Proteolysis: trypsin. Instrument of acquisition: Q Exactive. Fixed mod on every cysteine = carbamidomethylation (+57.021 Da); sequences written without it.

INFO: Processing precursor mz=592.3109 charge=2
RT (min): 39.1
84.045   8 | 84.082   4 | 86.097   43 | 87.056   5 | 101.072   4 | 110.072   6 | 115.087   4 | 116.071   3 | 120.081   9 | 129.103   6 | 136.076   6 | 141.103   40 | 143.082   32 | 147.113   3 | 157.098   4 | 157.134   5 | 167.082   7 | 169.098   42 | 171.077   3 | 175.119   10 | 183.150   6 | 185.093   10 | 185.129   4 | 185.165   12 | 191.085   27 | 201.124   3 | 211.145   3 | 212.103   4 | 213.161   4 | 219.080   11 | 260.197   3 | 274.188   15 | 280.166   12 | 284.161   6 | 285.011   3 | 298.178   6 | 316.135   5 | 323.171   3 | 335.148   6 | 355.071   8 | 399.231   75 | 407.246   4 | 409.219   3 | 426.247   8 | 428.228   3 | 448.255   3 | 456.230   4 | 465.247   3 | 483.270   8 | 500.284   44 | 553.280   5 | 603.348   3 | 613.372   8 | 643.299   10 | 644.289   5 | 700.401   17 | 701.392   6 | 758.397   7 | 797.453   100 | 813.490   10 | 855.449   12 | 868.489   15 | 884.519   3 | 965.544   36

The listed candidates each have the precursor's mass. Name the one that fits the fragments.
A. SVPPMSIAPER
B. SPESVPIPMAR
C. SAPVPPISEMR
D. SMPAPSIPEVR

D, which is SMPAPSIPEVR. Number of matched b and y ions: 2 for A, 2 for B, 1 for C and 11 for D.

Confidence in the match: high
Peak labels:
  84.05 E-H2O immonium
  86.10 L/I immonium
  141.10 int(PA-CO)
  157.10 int(PS-CO)
  167.08 int(PS-H2O)
  169.10 int(PA)
  175.12 y_1+
  183.15 int(IP-CO)
  185.09 int(PS)
  191.09 a_2+
  201.12 int(SI)
  211.15 int(IP)
  219.08 b_2+
  274.19 y_2+
  280.17 int(PSI-H2O)
  298.18 int(PSI)
  316.14 b_3+
  399.23 y_7++
  500.28 y_4+
  613.37 y_5+
  700.40 y_6+
  797.45 y_7+
  868.49 y_8+
  965.54 y_9+